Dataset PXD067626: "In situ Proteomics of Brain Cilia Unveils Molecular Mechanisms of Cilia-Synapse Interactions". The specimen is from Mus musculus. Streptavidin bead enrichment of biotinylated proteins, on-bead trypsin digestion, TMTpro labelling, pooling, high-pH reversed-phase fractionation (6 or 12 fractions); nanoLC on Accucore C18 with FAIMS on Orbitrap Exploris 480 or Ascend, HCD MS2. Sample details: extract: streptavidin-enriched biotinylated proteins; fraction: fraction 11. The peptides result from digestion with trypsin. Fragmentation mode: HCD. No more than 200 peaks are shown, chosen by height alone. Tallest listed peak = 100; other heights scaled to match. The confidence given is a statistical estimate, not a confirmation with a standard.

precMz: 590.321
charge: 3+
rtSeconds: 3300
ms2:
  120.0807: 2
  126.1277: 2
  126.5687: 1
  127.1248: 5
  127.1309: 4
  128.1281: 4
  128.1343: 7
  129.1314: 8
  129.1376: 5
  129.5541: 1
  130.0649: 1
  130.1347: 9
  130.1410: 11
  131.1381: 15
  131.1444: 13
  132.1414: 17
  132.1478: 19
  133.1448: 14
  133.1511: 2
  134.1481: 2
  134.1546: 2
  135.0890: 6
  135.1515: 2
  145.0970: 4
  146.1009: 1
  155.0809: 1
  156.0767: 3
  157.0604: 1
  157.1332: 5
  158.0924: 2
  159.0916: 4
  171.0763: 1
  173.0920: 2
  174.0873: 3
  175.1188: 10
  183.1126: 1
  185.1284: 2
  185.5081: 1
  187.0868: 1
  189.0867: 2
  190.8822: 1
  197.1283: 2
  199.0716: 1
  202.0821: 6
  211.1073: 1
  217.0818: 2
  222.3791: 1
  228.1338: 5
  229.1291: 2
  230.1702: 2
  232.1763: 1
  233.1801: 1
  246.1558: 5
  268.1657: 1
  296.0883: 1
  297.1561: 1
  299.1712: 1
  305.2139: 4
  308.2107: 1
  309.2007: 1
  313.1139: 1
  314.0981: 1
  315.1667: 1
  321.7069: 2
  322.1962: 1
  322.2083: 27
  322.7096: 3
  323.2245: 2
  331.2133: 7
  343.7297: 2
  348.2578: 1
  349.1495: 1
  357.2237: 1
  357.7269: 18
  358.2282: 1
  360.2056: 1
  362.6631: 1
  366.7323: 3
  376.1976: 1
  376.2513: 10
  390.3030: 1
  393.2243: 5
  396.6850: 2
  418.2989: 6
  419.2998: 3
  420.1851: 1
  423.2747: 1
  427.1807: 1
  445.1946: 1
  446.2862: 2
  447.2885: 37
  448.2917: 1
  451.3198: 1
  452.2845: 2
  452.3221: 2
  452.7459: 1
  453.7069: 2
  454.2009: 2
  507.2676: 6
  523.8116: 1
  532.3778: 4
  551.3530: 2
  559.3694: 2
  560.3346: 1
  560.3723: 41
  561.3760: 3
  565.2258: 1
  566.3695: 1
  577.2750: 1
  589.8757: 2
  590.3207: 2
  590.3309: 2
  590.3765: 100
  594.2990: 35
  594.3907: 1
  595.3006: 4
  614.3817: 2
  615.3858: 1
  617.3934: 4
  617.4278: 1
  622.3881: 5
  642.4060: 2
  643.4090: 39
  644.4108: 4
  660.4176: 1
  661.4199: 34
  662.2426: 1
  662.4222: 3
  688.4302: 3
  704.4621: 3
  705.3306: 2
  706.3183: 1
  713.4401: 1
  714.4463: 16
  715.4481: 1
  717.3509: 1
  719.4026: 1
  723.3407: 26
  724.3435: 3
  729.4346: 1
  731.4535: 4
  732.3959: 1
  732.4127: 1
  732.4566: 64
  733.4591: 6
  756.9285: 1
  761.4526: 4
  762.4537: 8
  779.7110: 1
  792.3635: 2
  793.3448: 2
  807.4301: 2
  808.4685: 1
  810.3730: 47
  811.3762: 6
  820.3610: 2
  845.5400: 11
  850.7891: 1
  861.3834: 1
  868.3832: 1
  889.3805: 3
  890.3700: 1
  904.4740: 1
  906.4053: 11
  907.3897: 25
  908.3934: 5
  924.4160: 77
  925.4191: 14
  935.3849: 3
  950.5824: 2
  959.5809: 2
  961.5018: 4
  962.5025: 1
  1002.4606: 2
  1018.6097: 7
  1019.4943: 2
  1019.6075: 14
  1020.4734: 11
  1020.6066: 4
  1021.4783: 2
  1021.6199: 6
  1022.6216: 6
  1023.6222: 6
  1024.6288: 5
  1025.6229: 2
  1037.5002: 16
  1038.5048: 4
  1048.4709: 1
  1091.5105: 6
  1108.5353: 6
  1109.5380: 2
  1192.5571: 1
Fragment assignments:
175.1188 y1 +R
246.1558 y2 +A
393.2243 y3 +F
507.2676 y4 +N
594.2990 y5 +S
723.3407 y6 +E
810.3730 y7 +S
924.4160 y8 +N
1037.5002 y9 +L
1108.5353 y10 +A
376.2513 b1 +(+304.21)-A
447.2885 b2 +A
560.3723 b3 +I
661.4199 b4 +T
732.4566 b5 +A
845.5400 b6 +L
959.5809 b7 +N
158.0924 y1-NH3
229.1291 y2-NH3
376.1976 y3-NH3
577.2750 y5-NH3
705.3306 y6-H2O
706.3183 y6-NH3
792.3635 y7-H2O
793.3448 y7-NH3
396.6850 y7-H2O++
906.4053 y8-H2O
907.3897 y8-NH3
453.7069 y8-H2O++
454.2009 y8-NH3++
1019.4943 y9-H2O
1020.4734 y9-NH3
1091.5105 y10-NH3
1192.5571 y11-NH3
643.4090 b4-H2O
714.4463 b5-H2O
348.2578 a1
532.3778 a3
704.4621 a5
590.3207 prec+++
145.0970 internal TA-CO
155.0809 internal TA-H2O
157.1332 internal AI-CO
173.0920 internal TA
174.0873 internal NS-CO
185.1284 internal AI
189.0867 internal SE-CO
199.0716 internal SE-H2O
202.0821 internal NS
217.0818 internal SE
228.1338 internal LN
297.1561 internal LNS-H2O
299.1712 internal ALN
315.1667 internal LNS
349.1495 internal SNF
420.1851 internal SNFA
120.0807 imm. F
305.2139 intact tag
126.1277 reporter ion
127.1248 reporter ion
127.1309 reporter ion
128.1281 reporter ion
128.1343 reporter ion
129.1314 reporter ion
129.1376 reporter ion
130.1347 reporter ion
130.1410 reporter ion
131.1381 reporter ion
131.1444 reporter ion
132.1414 reporter ion
132.1478 reporter ion
133.1448 reporter ion
133.1511 reporter ion
134.1481 reporter ion
134.1546 reporter ion
135.1515 reporter ion
146.1009 internal TA-CO 13C
448.2917 b2 13C
561.3760 b3 13C
595.3006 y5 13C
644.4108 b4-H2O 13C
662.4222 b4 13C
715.4481 b5-H2O 13C
724.3435 y6 13C
733.4591 b5 13C
811.3762 y7 13C
908.3934 y8-NH3 13C
925.4191 y8 13C
1021.4783 y9-NH3 13C
1038.5048 y9 13C
1109.5380 y10 13C
Leading candidate: (+304.21)-AAITALNSESNFAR (prob. 99%)
Mods: a TMTpro tag on the N-terminus | Calculated mass: 1767.9440 Da | From protein: Citrate synthase, mitochondrial (Cs, Q9CZU6) | Residues: 170-183 | Organism: Mus musculus | Termini: one end was not made by the enzyme | Order taken from the database: none